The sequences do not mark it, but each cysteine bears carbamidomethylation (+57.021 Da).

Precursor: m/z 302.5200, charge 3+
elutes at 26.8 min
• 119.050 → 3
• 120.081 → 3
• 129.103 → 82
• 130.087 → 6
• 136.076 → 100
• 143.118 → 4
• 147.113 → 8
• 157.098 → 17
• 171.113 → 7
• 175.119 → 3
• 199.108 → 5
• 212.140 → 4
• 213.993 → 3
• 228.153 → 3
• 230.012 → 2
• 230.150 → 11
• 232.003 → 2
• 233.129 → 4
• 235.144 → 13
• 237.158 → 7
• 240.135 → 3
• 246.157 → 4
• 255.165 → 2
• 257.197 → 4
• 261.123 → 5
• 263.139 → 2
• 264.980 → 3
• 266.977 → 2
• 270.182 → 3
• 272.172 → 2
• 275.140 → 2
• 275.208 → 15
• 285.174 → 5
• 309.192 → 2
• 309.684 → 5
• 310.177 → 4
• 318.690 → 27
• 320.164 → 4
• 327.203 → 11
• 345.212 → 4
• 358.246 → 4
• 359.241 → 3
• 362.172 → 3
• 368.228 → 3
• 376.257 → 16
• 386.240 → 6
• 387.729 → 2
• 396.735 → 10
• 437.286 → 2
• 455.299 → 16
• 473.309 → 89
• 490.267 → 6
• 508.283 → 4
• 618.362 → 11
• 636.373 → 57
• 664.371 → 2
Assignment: LGVYPTKK, probability 99%
Modifications: none; Elemental formula: C43H72N10O11; Calculated mass: 904.5382 Da; Matched intensity: 91%; Stretches of unproven order: none
Ions assigned:
| m/z | ion |
|---|---|
| 129.10 | y_1-H2O |
| 130.09 | y_1-NH3 |
| 136.08 | immonium Y |
| 143.12 | a_2 |
| 147.11 | y_1 |
| 157.10 | internal-GV |
| 171.11 | b_2 |
| 199.11 | internal-PT |
| 212.14 | internal-TK-H2O |
| 228.15 | y_4-H2O 2+ |
| 230.15 | internal-TK |
| 233.13 | internal-YP-CO |
| 235.14 | internal-VY-CO |
| 237.16 | y_4 2+ |
| 257.20 | y_2-H2O |
| 261.12 | internal-YP |
| 263.14 | internal-VY |
| 270.18 | b_3 |
| 275.21 | y_2 |
| 309.19 | internal-PTK-H2O |
| 309.68 | y_5-H2O 2+ |
| 310.18 | y_5-NH3 2+ |
| 318.69 | y_5 2+ |
| 320.16 | internal-GVY |
| 327.20 | internal-PTK |
| 358.25 | y_3-H2O |
| 362.17 | internal-YPT |
| 368.23 | y_6 2+ |
| 376.26 | y_3 |
| 387.73 | y_7-H2O 2+ |
| 396.74 | y_7 2+ |
| 455.30 | y_4-H2O |
| 473.31 | y_4 |
| 490.27 | internal-YPTK |
| 618.36 | y_5-H2O |
| 636.37 | y_5 |

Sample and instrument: The specimen is from Homo sapiens. Cleaved with trypsin. The peptide ions were fragmented by HCD.